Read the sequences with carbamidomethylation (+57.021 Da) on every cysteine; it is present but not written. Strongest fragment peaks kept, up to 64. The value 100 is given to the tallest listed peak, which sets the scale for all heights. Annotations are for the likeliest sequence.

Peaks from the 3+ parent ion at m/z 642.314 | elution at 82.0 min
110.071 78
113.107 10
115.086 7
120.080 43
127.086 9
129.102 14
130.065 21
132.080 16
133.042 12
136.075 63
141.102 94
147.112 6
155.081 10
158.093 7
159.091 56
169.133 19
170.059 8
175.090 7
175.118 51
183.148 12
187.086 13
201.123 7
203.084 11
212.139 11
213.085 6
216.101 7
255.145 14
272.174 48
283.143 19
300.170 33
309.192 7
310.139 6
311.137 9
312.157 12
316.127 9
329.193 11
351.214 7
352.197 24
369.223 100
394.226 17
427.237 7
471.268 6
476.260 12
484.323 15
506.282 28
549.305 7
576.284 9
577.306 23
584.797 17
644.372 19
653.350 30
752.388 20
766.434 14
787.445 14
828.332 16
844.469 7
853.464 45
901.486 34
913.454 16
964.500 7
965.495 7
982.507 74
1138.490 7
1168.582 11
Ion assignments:
* 175.118 = y1
* 120.080 = imm F
* 901.486 = y9
* 577.306 = y5
* 394.226 = y7 2+
* 828.332 = b8
* 787.445 = y7
* 476.260 = y4
* 133.042 = imm C(cam)
* 329.193 = y3
* 203.084 = b2
* 175.090 = a2
* 1138.490 = b12
* 844.469 = y8
* 158.093 = y1-NH3
* 549.305 = y11 2+
Proposed sequence: MAVGPPDCPVGGPLTFPGR
Conf.: very strong
Elemental formula: C85H133N23O24S2 | Backbone bonds with an ion: 9 of 18 | Source protein: INO80 complex subunit E (INO80E, Q8NBZ0) | Protein's organism: Homo sapiens | Neutral mass: 1923.920 Da

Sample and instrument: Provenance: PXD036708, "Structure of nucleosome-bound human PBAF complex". Derived from Homo sapiens. PBAF (expressed in Expi293F cells) mixed 1:1 with acetylated nucleosome plus ADP-BeF3, cross-linked with DSS, acetone precipitated, reduced, alkylated, trypsin digested, C18 desalted; EASY-nLC, Q Exactive DDA, pLink2 analysis. Conditions of this sample: strain: Expi293F; material: purified recombinant PBAF complex bound to acetylated nucleosome; treatment: DSS cross-linking with ADP-BeF3. The digest was prepared with trypsin. Acquisition details: instrument Q Exactive, fragmentation HCD.